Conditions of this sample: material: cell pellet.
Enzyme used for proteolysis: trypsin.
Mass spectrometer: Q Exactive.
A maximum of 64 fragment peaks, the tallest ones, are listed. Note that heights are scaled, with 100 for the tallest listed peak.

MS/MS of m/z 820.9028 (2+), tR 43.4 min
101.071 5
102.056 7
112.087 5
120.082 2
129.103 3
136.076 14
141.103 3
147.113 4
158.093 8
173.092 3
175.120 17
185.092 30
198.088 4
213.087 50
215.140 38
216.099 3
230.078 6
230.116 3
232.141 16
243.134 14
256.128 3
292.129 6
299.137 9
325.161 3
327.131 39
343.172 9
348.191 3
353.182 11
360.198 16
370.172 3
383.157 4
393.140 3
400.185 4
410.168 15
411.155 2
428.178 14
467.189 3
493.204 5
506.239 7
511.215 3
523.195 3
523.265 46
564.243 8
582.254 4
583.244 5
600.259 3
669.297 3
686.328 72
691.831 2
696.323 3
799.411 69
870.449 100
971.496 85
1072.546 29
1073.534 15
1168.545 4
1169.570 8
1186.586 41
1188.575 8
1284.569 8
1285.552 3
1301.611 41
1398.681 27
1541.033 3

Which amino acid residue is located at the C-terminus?
Arginine (R).

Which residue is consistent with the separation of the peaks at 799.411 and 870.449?
Peak-to-peak difference 71.038; matches alanine (A), residue mass 71.037.

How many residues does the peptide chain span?
It has 14 residues.

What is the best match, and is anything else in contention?
LEPDNTTALYYQGR, confident, 99%

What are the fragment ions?
immonium Q at 101.07; immonium E at 102.06; immonium R-17 at 112.09; immonium Y at 136.08; y(1)-17 at 158.09; internal-TA at 173.09; y(1) at 175.12; internal-PD-28 at 185.09; internal-NT-18 at 198.09; internal-PD at 213.09; a(2) at 215.14; internal-NT at 216.10; internal-DN at 230.08; y(2) at 232.14; b(2) at 243.13; internal-YQ at 292.13; internal-PDN at 327.13; y(3)-17 at 343.17; internal-ALY at 348.19; y(3) at 360.20; internal-PDNT at 428.18; y(4)-17 at 506.24; y(4) at 523.27; y(5)-17 at 669.30; y(5) at 686.33; y(6) at 799.41; y(7) at 870.45; y(8) at 971.50; y(9) at 1072.55; y(10)-17 at 1169.57; y(10) at 1186.59; y(11) at 1301.61; y(12) at 1398.68

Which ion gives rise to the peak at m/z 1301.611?
The ion observed at m/z 1301.611 is y(11). It represents the last 11 residues (DNTTALYYQGR), charge 1+.

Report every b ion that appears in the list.
b2.

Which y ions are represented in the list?
y1, y2, y3, y4, y5, y6, y7, y8, y9, y10, y11 and y12.